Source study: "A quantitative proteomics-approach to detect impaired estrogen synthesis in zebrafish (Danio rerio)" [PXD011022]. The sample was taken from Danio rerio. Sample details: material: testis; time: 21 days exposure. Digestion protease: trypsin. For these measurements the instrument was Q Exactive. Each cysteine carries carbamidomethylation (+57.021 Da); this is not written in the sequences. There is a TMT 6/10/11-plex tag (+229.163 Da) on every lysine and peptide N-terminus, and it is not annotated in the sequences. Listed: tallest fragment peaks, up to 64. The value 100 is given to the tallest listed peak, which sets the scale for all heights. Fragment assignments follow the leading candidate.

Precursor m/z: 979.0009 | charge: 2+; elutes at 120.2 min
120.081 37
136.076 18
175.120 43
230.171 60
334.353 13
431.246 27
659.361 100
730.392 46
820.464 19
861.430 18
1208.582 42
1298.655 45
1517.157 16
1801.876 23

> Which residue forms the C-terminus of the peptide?
Arginine (R)

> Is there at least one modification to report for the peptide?
Nope.

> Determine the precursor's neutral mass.
1955.987 Da, which is the difference m/z − 1.00728 multiplied by 2.

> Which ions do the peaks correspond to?
120.08 [imm. F]; 136.08 [imm. Y]; 175.12 [y1]; 230.17 [tag ion]; 431.25 [b2]; 659.36 [b4]; 730.39 [b5]; 820.46 [y7]; 861.43 [b6]; 1208.58 [b9]; 1298.66 [y11]

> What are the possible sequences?
SNIDAMFEAYIANLR
Certainty: near certain

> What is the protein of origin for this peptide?
Keratin, type II cytoskeletal 8 (krt8, Q6NWF6), residues 158 to 172 (other genes whose proteins hold it: 1).

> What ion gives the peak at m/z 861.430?
Ion: b6. m/z: 861.430. Corresponds to the first 6 residues (SNIDAM), charge 1+.